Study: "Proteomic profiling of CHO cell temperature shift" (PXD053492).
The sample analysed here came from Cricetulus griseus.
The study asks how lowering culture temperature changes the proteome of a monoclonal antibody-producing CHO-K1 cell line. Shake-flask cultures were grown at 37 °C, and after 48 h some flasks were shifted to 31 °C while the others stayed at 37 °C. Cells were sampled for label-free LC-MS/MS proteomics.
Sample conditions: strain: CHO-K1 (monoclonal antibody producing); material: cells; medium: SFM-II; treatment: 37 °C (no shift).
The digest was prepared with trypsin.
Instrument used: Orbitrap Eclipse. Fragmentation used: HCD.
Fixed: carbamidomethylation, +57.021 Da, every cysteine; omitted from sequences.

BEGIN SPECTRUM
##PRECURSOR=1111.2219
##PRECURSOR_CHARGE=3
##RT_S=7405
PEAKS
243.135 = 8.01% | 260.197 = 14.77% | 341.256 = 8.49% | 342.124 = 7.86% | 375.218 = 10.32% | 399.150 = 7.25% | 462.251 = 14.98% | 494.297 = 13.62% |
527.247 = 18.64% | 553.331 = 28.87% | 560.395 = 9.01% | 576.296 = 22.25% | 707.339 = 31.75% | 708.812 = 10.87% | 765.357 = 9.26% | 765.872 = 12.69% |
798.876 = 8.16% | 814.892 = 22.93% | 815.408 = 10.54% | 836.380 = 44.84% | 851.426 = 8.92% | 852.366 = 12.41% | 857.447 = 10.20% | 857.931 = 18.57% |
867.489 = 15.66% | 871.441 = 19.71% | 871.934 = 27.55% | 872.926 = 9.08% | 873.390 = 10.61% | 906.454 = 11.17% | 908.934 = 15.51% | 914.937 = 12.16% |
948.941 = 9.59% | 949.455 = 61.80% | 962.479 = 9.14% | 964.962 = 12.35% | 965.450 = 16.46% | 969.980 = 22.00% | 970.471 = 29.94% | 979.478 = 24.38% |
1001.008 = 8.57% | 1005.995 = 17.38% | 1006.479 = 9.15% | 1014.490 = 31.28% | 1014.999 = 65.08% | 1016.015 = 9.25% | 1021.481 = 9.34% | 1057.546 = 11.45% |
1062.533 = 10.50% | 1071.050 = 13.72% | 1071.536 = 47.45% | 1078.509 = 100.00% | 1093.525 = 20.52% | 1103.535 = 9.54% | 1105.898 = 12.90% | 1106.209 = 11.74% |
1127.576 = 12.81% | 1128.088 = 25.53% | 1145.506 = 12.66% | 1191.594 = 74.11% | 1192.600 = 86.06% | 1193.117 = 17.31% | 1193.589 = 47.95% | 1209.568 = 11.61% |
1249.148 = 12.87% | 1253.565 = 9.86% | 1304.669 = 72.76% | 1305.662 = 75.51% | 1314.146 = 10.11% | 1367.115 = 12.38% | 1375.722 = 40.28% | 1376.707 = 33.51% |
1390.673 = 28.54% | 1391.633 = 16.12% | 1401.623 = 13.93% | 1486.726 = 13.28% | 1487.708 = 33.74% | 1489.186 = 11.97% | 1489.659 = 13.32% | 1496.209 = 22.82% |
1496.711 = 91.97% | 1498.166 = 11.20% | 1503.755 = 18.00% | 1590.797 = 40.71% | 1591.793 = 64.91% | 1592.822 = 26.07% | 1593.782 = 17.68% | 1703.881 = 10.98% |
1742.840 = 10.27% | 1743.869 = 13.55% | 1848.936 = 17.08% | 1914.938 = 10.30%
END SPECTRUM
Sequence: IVKPN[Deamidated]GEKPDEFESGISQALLELEMNSDLK
ID confidence: 0.95
Other possibilities: -
Mods: deamidation on N5 | Theoretical neutral mass: 3330.6541 Da | Precursor error: -3.1 ppm | Matched intensity: 58% | Bond coverage: 18 of 29 | Precursor neutral mass: 3330.644 Da | Stretches of unproven order: I1-K3, P4-N5, G6-K8, P9-E11, F12-G15, L29-K30
Ion assignments: 260.197 y2, 375.218 y3, 462.251 y4, 576.296 y5, 707.339 y6, 836.380 y7, 949.455 y8, 1078.509 y9, 1191.594 y10, 1304.669 y11, 1375.722 y12, 1503.755 y13, 1590.797 y14, 1703.881 y15, 1062.533 y19²⁺, 1496.209 y27²⁺, 341.256 b3, 553.331 b5, 867.489 b8, 814.892 b15²⁺, 871.441 b16²⁺, 914.937 b17²⁺, 1014.490 b19²⁺, 1071.050 b20²⁺, 1127.576 b21²⁺, 1486.726 y13-NH3, 1743.869 y16-NH3, 1487.708 y27-NH3²⁺, 906.454 b17-NH3²⁺, 969.980 b18-H2O²⁺, 970.471 b18-NH3²⁺, 1005.995 b19-NH3²⁺, 243.135 internal-LE, 399.150 internal-PN[Deamidated]GE, 527.247 internal-PN[Deamidated]GEK, 1014.999 b19²⁺ iso1, 1192.600 y10 iso1, 1305.662 y11 iso1, 1591.793 y14 iso1